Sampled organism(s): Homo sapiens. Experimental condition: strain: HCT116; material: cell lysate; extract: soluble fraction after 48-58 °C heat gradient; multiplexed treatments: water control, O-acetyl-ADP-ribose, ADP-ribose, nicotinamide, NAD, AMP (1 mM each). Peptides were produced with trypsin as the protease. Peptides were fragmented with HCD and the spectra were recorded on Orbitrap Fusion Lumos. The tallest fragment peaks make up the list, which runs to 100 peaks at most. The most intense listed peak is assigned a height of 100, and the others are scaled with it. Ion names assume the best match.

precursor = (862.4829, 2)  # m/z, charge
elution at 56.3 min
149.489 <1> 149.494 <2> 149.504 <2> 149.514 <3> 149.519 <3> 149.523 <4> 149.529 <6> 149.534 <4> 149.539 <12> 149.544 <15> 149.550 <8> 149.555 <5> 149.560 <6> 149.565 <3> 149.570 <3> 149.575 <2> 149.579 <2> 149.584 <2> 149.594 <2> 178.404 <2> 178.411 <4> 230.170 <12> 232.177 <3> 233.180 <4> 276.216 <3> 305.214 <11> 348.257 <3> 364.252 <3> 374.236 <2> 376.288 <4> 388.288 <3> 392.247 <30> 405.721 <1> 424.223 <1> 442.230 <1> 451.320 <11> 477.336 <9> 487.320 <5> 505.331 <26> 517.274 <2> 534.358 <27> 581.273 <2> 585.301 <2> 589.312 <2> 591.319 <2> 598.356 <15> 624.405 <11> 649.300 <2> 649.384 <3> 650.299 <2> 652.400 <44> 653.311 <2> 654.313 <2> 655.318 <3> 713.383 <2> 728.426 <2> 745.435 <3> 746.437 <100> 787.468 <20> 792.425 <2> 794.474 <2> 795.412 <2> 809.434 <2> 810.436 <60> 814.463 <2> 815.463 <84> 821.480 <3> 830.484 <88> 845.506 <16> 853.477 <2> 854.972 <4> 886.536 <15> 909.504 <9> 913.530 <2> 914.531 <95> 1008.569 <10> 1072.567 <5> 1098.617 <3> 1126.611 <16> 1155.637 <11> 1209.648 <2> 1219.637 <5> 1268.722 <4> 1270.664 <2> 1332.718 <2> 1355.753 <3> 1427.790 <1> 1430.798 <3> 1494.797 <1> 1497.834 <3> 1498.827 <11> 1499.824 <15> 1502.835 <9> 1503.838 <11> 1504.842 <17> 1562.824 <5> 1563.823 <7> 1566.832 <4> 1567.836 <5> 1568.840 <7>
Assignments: whole tag = 305.21 | a1 = 364.25 | b1 = 392.25 | y4++ = 405.72 | internal-IFY = 424.22 | y1 = 451.32 | a2 = 477.34 | b2-H2O = 487.32 | b2 = 505.33 | y2-CH4SO = 534.36 | y2 = 598.36 | a3 = 624.41 | y3-CH4SO = 649.38 | b3 = 652.40 | y3 = 713.38 | y4-CH4SO = 746.44 | a4 = 787.47 | y4-H2O = 792.43 | y4 = 810.44 | b4 = 815.46 | parent-CH4SO++ = 830.48 | y5-CH4SO = 845.51 | parent-H2O++ = 853.48 | a5 = 886.54 | y5 = 909.50 | b5 = 914.53 | y6-CH4SO = 1008.57 | y6 = 1072.57 | a7 = 1098.62 | b7 = 1126.61 | y7-CH4SO = 1155.64 | b8-CH4SO = 1209.65 | y7 = 1219.64 | y8-CH4SO = 1268.72 | y8 = 1332.72
Sequence: [+304.2071]-SIFYVPDM[+15.9949]K[+304.2071], probability 0.99
Molecular formula: C68[13C]14H128N12[15N]4O21S; Calculated mass: 1722.9512 Da; Matched intensity: 73%; Protein match: Heat shock protein 75 kDa, mitochondrial (TRAP1, Q12931); Protein positions: 341-349; Taxon: Homo sapiens